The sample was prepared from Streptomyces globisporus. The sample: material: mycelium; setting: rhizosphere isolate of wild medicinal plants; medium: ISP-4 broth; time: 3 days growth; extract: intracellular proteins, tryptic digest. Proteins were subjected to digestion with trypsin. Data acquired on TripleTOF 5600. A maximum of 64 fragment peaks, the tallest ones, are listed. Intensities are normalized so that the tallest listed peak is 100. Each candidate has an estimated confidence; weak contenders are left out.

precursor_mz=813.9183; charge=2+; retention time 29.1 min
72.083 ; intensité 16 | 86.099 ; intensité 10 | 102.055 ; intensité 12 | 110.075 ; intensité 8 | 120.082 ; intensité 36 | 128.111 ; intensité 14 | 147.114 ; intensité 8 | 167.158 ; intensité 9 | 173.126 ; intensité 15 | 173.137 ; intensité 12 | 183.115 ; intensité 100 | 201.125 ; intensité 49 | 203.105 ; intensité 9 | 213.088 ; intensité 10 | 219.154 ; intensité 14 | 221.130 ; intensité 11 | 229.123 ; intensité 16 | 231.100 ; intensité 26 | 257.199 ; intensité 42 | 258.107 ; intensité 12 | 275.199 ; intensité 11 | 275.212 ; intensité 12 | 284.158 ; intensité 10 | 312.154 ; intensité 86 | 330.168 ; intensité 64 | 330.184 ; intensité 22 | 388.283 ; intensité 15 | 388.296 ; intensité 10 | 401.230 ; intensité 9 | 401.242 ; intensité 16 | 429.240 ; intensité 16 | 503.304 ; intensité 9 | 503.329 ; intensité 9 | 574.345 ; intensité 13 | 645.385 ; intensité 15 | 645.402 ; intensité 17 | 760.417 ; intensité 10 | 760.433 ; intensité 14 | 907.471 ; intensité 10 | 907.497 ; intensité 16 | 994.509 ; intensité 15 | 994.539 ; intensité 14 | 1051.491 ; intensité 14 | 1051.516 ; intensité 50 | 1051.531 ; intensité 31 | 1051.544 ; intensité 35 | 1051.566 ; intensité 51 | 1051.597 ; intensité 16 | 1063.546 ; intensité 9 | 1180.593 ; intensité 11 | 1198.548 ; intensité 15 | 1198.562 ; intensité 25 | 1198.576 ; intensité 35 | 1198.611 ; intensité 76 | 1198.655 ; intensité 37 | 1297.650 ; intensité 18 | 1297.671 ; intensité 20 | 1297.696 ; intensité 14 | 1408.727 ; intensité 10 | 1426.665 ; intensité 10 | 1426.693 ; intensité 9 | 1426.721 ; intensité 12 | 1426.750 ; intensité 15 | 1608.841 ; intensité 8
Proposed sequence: VTEVFGSFDAADLKK
How sure: 99%
Mods: none; Theoretical neutral mass: 1625.8301 Da; Error: -4.9 ppm; Explained intensity: 57%; Bonds covered: 12 of 14; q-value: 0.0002; Neutral mass: 1625.822 Da
Explained peaks: b2-H2O at 183.115 | b3-H2O at 312.154 | y11 at 1198.611 | b3 at 330.168 | b2 at 201.125 | y2-H2O at 257.199 | imm. F at 120.082 | y10 at 1051.544 | internal-TE at 231.100 | y12 at 1297.671 | b4 at 429.240 | a4 at 401.242 | y8 at 907.497 | imm. V at 72.083 | a2 at 173.126 | y6 at 645.385 | y9 at 994.509 | y5 at 574.345 | y2 at 275.212 | y13 at 1426.721 | imm. E at 102.055 | internal-DAA at 258.107 | y11-H2O at 1180.593 | imm. L/I at 86.099 | y3 at 388.296 | internal-TE-H2O at 213.088 | y7 at 760.417 | y13-H2O at 1408.727 | internal-TE-CO at 203.105 | y1 at 147.114